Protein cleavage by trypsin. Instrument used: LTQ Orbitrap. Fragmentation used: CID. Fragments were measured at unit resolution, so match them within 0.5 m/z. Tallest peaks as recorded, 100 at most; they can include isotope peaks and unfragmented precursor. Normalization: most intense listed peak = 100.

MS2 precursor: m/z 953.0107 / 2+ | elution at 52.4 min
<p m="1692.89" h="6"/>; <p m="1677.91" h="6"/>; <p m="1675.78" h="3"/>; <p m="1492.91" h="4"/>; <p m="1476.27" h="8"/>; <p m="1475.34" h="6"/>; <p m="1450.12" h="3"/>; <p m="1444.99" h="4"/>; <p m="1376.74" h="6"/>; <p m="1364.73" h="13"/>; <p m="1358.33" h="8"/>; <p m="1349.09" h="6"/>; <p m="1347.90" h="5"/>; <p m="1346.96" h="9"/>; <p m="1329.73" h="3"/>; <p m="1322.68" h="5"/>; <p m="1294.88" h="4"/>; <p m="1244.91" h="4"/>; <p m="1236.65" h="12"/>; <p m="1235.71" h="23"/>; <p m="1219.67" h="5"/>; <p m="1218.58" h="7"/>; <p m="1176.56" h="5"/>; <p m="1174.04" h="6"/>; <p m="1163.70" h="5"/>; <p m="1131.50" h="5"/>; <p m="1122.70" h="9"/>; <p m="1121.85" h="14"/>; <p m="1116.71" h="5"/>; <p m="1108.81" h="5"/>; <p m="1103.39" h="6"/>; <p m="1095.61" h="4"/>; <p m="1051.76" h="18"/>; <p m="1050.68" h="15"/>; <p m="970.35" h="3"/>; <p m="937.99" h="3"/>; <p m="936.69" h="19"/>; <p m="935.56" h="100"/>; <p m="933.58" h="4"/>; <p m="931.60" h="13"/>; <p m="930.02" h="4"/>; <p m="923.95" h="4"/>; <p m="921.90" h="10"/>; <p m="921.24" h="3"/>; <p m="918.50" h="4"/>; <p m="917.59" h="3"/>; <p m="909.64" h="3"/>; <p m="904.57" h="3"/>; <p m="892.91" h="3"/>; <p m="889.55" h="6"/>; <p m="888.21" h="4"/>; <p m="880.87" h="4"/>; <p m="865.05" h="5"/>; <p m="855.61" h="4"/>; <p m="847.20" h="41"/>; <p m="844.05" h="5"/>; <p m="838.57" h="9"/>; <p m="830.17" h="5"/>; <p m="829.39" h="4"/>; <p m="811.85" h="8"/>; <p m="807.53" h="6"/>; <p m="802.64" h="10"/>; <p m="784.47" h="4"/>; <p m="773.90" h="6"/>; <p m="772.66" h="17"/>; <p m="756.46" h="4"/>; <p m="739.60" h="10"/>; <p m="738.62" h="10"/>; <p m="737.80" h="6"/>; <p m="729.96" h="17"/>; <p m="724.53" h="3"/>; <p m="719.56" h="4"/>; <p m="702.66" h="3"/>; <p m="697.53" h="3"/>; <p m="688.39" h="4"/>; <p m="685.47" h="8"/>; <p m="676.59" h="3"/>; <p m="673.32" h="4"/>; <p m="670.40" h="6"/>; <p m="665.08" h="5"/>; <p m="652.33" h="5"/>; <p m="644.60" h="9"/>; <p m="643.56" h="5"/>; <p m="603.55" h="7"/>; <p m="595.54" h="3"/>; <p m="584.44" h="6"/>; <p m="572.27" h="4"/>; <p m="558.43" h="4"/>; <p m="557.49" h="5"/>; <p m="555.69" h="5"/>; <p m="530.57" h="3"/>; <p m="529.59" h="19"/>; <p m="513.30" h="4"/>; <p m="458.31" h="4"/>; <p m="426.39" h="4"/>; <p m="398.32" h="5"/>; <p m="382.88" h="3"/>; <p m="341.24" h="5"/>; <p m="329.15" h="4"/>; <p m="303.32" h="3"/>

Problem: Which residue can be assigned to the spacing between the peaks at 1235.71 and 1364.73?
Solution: Here the gap is 129.02, a match for glutamate (E) with its residue mass of 129.04.

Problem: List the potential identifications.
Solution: IVAEQENADYSGVIIRK (confidence 0.99)

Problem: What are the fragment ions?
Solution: 303.32 y2 | 529.59 y4 | 685.47 y6 | 772.66 y7 | 935.56 y8 | 1050.68 y9 | 1121.85 y10 | 1235.71 y11 | 1364.73 y12 | 1492.91 y13 | 811.85 y14^2 | 1692.89 y15 | 847.20 y15^2 | 670.40 b6 | 784.47 b7 | 855.61 b8 | 970.35 b9 | 1376.74 b13 | 398.32 y3-H2O | 917.59 y8-H2O | 918.50 y8-NH3 | 802.64 y14-H2O^2 | 652.33 b6-H2O | 513.30 a5 | 756.46 a7 | 530.57 y4+i | 936.69 y8+i | 1122.70 y10+i | 1236.65 y11+i

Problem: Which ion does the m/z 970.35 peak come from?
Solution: m/z 970.35 represents b9, namely the first 9 residues (IVAEQENAD), charge 1+.

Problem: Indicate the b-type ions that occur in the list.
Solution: b6, b7, b8, b9 and b13.